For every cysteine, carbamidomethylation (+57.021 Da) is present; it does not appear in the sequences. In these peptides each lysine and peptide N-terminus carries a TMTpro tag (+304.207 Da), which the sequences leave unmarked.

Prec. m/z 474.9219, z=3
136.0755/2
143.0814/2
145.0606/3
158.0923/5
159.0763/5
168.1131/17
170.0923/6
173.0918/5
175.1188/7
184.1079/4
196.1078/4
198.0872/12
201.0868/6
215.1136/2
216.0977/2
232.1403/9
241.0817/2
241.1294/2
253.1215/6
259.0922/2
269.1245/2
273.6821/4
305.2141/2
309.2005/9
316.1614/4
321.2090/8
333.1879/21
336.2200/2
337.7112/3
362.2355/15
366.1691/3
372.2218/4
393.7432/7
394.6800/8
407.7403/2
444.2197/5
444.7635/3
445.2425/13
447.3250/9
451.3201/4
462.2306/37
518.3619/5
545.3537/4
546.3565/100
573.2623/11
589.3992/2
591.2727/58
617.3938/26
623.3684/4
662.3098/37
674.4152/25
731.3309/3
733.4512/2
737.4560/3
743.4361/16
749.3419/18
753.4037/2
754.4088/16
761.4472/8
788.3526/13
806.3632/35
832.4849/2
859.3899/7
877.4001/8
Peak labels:
- y1 +R, 175.1188
- y2 +G, 232.1403
- y3 +T, 333.1879
- y4 +E, 462.2306
- y5 +E, 591.2727
- y6 +A, 662.3098
- y7 +S, 749.3419
- y8 +G, 806.3632
- y9 +A, 877.4001
- b1 +G, 362.2355
- b3 +LA, 546.3565
- b4 +A, 617.3938
- b5 +G, 674.4152
- b6 +S, 761.4472
- b7 +A, 832.4849
- y1-NH3, 158.0923
- y2-NH3, 215.1136
- y3-NH3, 316.1614
- y4-H2O, 444.2197
- y5-H2O, 573.2623
- y7-H2O, 731.3309
- y7-H2O++, 366.1691
- y8-H2O, 788.3526
- y8-H2O++, 394.6800
- y9-H2O, 859.3899
- b6-H2O, 743.4361
- a2, 447.3250
- a3, 518.3619
- a4, 589.3992
- a6, 733.4512
- int(AA), 143.0814
- int(GS), 145.0606
- int(SA), 159.0763
- int(AE-CO), 173.0918
- int(AGS-H2O), 198.0872
- int(AE), 201.0868
- int(AGS), 216.0977
- int(EE-H2O), 241.0817
- int(EE), 259.0922
- cleaved tag, 305.2141
Likeliest peptide: GLAAGSAEETGR
How sure: 99%
PTMs: only the fixed ones
Molecular formula: C52[13C]7H100N16[15N]2O22
Precursor mass error: +0.3 ppm
Protein: LanC-like protein 2 (Lancl2, Q9JJK2)
Species: Mus musculus
Cleavage: one end was not made by the enzyme
Order not fixed by the main ion series: L2-A3

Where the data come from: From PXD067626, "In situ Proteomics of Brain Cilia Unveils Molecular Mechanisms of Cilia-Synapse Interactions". The sample was taken from Mus musculus. The peptides come from proteins digested with trypsin. Ions fragmented via HCD.